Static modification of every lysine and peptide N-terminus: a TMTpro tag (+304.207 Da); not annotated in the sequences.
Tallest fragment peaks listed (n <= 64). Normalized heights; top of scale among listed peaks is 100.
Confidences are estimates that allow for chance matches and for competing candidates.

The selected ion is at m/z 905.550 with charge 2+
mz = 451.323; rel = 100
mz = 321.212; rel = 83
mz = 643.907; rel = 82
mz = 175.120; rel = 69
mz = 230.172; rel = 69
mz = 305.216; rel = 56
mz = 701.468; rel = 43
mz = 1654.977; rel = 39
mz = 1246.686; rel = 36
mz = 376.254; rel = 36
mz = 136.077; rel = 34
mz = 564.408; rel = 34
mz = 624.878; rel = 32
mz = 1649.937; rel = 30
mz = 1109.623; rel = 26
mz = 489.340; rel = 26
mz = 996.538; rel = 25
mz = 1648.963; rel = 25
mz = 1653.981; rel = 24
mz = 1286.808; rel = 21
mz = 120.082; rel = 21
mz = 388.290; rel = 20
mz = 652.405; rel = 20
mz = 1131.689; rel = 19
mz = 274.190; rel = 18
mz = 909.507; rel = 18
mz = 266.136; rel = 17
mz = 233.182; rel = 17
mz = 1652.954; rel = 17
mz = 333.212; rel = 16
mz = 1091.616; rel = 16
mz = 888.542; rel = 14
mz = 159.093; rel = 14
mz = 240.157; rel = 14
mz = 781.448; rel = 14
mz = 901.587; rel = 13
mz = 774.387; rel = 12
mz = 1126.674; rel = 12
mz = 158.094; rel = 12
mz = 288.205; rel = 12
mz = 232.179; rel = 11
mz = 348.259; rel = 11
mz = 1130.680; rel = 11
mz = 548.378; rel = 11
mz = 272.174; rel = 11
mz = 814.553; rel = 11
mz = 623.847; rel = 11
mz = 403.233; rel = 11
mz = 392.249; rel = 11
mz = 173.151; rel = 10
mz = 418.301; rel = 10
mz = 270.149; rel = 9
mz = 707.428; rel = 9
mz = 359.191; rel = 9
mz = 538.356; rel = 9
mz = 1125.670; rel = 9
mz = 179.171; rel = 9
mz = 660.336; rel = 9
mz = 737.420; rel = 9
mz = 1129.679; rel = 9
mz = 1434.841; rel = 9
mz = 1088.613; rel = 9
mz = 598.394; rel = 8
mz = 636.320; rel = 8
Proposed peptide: ALYEQSLHIK
Estimated confidence: 0.99
PTMs: only the fixed ones | Calculated mass: 1809.0646 Da | Explained intensity: 37%
Annotation: 451.323 -> y1+; 564.408 -> y2+; 701.468 -> y3+; 814.553 -> y4+; 901.587 -> y5+; 1434.841 -> y9+; 376.254 -> b1+; 489.340 -> b2+; 652.405 -> b3+; 781.448 -> b4+; 909.507 -> b5+; 996.538 -> b6+; 1109.623 -> b7+; 1246.686 -> b8+; 623.847 -> b8++; 1091.616 -> b7-H2O+; 348.259 -> a1+; 136.077 -> immonium Y; 305.216 -> cleaved tag

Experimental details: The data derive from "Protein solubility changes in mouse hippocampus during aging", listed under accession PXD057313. Sample origin: Mus musculus. The sample: run type: fraction series; material: hippocampus; fraction: 9. The protease here was trypsin. Spectra from Orbitrap Exploris 480, fragmentation method HCD.